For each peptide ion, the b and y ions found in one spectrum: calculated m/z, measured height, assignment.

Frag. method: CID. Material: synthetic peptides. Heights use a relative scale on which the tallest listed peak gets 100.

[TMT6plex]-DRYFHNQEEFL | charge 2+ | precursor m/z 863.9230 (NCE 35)
345.197	8	b1
474.748	2	b5++
501.298	5	b2
532.246	7	y8++
595.799	19	b7++
613.777	1	y9++
660.320	41	b8++
664.362	3	b3
665.314	1	y5
724.841	100	b9++
779.357	2	y6
798.376	61	b10++
811.430	8	b4
916.416	5	y7
948.489	13	b5
1062.532	6	b6
1063.484	4	y8
1190.590	1	b7
1226.548	1	y9
1319.633	1	b8
1382.649	8	y10

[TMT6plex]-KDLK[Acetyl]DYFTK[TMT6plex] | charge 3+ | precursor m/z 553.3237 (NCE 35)
312.700	4	y3++
376.276	59	y1
378.744	31	b4++
394.231	8	y4++
436.258	23	b5++
451.745	5	y5++
473.292	4	b2
477.323	91	y2
517.790	93	b6++
536.797	4	y6++
586.376	8	b3
591.324	100	b7++
593.339	4	y7++
624.392	52	y3
641.848	97	b8++
756.482	11	b4
787.455	8	y4
871.509	15	b5
902.482	12	y5
1034.572	4	b6

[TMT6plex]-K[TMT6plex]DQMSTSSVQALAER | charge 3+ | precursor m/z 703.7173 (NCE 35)
280.164	6	y5++
294.218	5	b1++
304.162	3	y2
344.193	1	y6++
351.731	100	b2++
375.199	4	y3
393.727	1	y7++
415.760	20	b3++
481.281	19	b4++
488.283	7	y4
524.797	12	b5++
559.320	14	y5
574.799	3	y11++
575.321	12	b6++
587.428	7	b1
618.837	11	b7++
640.319	6	y12++
662.353	30	b8++
687.378	23	y6
711.887	9	b9++
761.862	4	y14++
775.916	54	b10++
786.447	11	y7
811.435	54	b11++
830.514	3	b3
867.977	24	b12++
873.479	16	y8
903.495	13	b13++
960.511	25	y9
961.554	12	b4
968.017	27	b14++
1048.586	2	b5
1061.559	12	y10
1148.591	16	y11
1149.634	12	b6
1236.666	1	b7
1279.631	5	y12
1407.690	25	y13
1522.717	3	y14

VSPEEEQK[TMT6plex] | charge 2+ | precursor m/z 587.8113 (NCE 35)
376.276	8	y1
413.203	2	b4
494.761	100	y6++
504.334	5	y2
538.277	6	y7++
542.246	3	b5
633.377	4	y3
671.288	2	b6
762.419	3	y4
799.347	2	b7
988.515	2	y6

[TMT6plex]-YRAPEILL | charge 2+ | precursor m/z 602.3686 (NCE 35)
245.186	5	y2
359.216	2	b4++
393.234	2	b1
423.737	62	b5++
480.279	52	b6++
536.821	100	b7++
549.335	6	b2
584.365	4	y5
620.372	4	b3
655.403	1	y6
811.504	3	y7
846.467	13	b5
959.551	27	b6
1072.635	5	b7